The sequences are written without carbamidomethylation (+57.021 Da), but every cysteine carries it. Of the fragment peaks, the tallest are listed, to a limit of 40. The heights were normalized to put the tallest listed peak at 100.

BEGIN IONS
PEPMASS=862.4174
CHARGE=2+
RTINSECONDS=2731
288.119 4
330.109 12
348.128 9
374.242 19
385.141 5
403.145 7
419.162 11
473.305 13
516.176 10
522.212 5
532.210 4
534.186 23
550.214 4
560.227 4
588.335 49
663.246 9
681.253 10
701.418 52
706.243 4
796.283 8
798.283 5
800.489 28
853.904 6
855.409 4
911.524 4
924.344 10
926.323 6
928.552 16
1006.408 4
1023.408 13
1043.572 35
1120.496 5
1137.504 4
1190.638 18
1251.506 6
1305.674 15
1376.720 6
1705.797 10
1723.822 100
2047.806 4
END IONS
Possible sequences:
* MSEADFDQVIDVNLK | 99%
Modified residues: none
Theoretical neutral mass: 1722.8135 Da
Matched intensity: 88%
Measured neutral mass: 1722.820 Da
Order taken from the database: M1-E3, N13-K15
Ion assignments:
  288.12 SEA internal
  330.11 b3-H2O
  348.13 b3
  374.24 y3
  403.15 SEAD internal
  419.16 b4
  473.31 y4
  516.18 b5-H2O
  534.19 b5
  588.34 y5
  663.25 b6-H2O
  681.25 b6
  701.42 y6
  796.28 b7
  800.49 y7
  853.90 p-NH3^2+
  911.52 y8-NH3
  924.34 b8
  928.55 y8
  1023.41 b9
  1043.57 y9
  1190.64 y10
  1251.51 b11
  1305.67 y11
  1376.72 y12
  1723.82 p

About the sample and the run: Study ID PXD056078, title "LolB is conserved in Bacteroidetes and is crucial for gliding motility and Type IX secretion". Organism of origin: Flavobacterium johnsoniae. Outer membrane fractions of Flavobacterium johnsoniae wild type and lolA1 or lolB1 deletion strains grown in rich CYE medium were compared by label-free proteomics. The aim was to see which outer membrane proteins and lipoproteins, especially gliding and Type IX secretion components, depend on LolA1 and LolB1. Digestion of the proteins employed trypsin. Data acquired on timsTOF Pro.